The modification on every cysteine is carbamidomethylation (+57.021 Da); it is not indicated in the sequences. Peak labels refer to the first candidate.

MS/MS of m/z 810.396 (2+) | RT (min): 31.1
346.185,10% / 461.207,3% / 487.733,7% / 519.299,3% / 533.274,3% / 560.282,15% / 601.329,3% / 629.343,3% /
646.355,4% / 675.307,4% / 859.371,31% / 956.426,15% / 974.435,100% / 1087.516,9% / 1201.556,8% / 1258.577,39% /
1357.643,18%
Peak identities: 346.185 is y3 +NGR; 461.207 is y4 +D; 560.282 is y5 +V; 675.307 is y6 +D; 974.435 is y8 +PW(ox); 1087.516 is y9 +L; 1201.556 is y10 +N; 1258.577 is y11 +G; 1357.643 is y12 +V; 533.274 is b5; 646.355 is b6 +L; 859.371 is y7-18; 956.426 is y8-18
First choice: VYVGNLPW(ox)DVDNGR - 55%; else VYVGNLP(ox)WDVDNGR - 15%
Measured neutral mass: 1618.777 Da

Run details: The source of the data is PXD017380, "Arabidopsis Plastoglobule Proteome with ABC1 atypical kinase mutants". Sample source (organism): Arabidopsis thaliana. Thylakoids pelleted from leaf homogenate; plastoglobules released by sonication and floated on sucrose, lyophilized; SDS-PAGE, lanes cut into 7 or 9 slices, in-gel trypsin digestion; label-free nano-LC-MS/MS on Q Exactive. Recorded for this sample: strain: Col-0; time: 2.5 weeks growth; medium: soil, 16 hour photoperiod. Digestion enzyme: trypsin. Data acquired on Q Exactive.